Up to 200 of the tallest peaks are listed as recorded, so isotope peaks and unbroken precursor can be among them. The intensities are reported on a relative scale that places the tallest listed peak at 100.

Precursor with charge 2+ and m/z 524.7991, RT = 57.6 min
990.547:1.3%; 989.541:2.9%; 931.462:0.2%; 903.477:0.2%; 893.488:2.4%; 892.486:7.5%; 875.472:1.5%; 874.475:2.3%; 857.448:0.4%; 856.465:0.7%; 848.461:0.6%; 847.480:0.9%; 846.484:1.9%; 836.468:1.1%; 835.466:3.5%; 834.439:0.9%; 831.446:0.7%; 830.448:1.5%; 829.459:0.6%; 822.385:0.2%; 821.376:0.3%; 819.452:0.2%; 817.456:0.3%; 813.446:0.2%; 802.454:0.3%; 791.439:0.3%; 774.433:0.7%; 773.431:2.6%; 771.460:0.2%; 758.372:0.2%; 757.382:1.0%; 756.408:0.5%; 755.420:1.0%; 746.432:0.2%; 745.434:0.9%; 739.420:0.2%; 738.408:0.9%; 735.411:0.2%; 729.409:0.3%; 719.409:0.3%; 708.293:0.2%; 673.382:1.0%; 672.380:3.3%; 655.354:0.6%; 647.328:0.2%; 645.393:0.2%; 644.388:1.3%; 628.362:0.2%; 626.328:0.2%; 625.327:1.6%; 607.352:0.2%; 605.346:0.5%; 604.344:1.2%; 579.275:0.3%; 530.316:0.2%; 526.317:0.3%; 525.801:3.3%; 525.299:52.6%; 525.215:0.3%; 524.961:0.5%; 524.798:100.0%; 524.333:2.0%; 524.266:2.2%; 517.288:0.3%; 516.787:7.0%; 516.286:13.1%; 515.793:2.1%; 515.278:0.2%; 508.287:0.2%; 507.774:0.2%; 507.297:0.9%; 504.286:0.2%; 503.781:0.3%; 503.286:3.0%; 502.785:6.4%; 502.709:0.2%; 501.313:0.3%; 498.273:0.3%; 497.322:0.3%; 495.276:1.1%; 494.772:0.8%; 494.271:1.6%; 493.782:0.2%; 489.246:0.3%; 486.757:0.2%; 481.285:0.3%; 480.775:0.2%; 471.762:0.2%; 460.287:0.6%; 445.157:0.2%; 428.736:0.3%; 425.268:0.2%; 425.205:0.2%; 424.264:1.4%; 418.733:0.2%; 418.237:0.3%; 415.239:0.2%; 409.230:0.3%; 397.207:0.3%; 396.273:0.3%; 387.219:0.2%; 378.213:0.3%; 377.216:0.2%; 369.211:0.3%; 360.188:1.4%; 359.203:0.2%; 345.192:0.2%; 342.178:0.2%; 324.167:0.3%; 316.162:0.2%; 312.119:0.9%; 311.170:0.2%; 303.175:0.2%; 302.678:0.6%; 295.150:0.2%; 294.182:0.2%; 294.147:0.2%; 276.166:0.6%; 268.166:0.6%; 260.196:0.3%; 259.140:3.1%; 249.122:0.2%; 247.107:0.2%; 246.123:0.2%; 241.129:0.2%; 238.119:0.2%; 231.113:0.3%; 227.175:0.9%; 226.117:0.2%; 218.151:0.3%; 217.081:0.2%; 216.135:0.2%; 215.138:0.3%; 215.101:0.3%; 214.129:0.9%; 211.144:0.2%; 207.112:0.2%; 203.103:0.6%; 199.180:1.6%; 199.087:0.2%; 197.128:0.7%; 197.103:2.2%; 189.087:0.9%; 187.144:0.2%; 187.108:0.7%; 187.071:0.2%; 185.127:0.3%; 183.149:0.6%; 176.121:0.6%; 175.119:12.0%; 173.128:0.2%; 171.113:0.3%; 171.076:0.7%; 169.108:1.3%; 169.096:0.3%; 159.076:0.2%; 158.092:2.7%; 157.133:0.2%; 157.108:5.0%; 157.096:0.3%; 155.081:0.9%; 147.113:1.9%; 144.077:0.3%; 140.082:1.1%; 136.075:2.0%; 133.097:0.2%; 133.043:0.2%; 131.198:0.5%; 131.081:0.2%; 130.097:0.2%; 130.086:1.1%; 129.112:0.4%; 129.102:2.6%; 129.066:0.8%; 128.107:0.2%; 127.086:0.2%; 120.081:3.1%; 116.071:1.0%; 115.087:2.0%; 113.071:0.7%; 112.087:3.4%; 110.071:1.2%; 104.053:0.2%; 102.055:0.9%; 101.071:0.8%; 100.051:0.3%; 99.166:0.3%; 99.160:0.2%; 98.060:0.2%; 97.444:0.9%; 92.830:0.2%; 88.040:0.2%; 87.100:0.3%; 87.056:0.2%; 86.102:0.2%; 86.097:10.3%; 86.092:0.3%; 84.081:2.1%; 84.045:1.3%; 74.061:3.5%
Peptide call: RGPLTFTTR [99%]
Error: +1.1 ppm
Bonds covered: 7 of 8
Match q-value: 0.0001
Measured neutral mass: 1047.584 Da
Residues the ladder does not order: T5-F6
Assignments: 524.798 precursor^2, 525.299 precursor^2 13C, 516.286 precursor-17^2, 175.119 y1, 86.097 L/I immonium, 892.486 y8, 516.787 precursor-17^2 13C, 157.108 y1-18, 74.061 T immonium, 835.466 y7, 112.087 R-17 immonium, 525.801 precursor^2 13C2, 672.380 b6, 259.140 y2-17, 120.081 F immonium, 158.092 y1-17, 773.431 b7, 893.488 y8 13C, 874.475 b8, 197.103 b2-17, 515.793 precursor-18^2, 846.484 a8, 625.327 y5, 875.472 b8 13C, 360.188 y3-17, 424.264 b4, 644.388 a6, 836.468 y7 13C, 755.420 b7-18, 673.382 b6 13C, 745.434 a7, 847.480 a8 13C, 214.129 b2, 507.297 b5-18, 738.408 y6, 155.081 int GP, 197.128 int LT-18, 774.433 b7 13C, 856.465 b8-18, 176.121 y1 13C, 276.166 y2, 268.166 int GPL, 203.103 int TT, 183.149 int PL-28, 655.354 b6-17, 756.408 b7-17, 129.112 a1, 857.448 b8-17, 215.138 int LT, 418.237 y7^2, 87.100 L/I immonium 13C, 396.273 a4, 378.213 b7-18^2, 369.211 int GPLT, 517.288 precursor-17^2 13C2, 409.230 y7-18^2, 428.736 b8-18^2, 231.113 int TF-18, 817.456 y7-18, 187.144 int LT-28, 645.393 a6 13C, 626.328 y5 13C, 359.203 y3-18, 127.086 int GP-28, 746.432 a7 13C, 249.122 int TF, 508.287 b5-17, 387.219 b7^2, 211.144 int PL, 425.268 b4 13C, 377.216 y3

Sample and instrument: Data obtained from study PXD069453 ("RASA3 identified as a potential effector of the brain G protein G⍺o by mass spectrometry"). Sample organism: Mus musculus. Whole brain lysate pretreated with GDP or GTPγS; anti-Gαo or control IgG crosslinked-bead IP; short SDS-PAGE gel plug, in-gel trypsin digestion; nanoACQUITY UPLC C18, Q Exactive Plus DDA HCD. Conditions of this sample: material: whole brain lysate immunoprecipitate; treatment: control IgG IP; extract: gel plug in-gel tryptic digest. Digestion was done with trypsin. Acquisition details: instrument Q Exactive Plus, fragmentation HCD.